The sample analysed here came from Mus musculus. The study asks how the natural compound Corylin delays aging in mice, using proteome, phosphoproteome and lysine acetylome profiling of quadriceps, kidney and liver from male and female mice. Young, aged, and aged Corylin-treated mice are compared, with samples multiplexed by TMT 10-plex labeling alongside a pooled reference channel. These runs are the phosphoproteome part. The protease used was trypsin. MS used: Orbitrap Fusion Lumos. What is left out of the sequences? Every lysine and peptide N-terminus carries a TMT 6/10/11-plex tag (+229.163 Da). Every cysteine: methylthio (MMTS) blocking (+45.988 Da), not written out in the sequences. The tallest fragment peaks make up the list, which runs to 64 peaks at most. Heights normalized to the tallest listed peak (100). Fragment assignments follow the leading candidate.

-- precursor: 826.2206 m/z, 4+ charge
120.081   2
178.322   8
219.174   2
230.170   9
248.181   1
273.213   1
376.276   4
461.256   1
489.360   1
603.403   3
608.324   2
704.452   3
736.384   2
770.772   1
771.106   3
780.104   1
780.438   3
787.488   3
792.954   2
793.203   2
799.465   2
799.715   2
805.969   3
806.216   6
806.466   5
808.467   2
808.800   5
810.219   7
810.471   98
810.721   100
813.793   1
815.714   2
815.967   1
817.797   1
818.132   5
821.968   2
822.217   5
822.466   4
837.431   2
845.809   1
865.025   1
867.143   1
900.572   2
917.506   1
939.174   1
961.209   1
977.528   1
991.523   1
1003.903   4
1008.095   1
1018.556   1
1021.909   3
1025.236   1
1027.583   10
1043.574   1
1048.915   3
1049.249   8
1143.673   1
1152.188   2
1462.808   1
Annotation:
* 230.170 = cleaved tag
* 810.219 = prec-CH4SO++++
* 822.217 = prec-NH3++++ iso1
* 376.276 = y1
* 822.466 = prec-NH3++++ iso2
* 603.403 = y3
* 780.438 = b17+++ iso1
* 704.452 = y4
* 787.488 = y5-CH4SO
* 837.431 = b6
* 736.384 = b5
* 821.968 = prec-NH3++++
* 120.081 = imm F
* 900.572 = y6-CH4SO
* 608.324 = b4
* 489.360 = y2
* 780.104 = b17+++
* 461.256 = b3
* 817.797 = b18+++
Call: GSSFQTVSALFRENLNKLM(ox)TNLK (0.90)
Modifications: oxidation on M19
Elemental formula: C138[13C]12H248N35[15N]3O42S
Error: +1.8 ppm
Backbone bonds with an ion: 10 of 22
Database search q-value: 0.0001
From protein: Myosin-4 (Myh4, Q5SX39)
Measured neutral mass: 3300.853 Da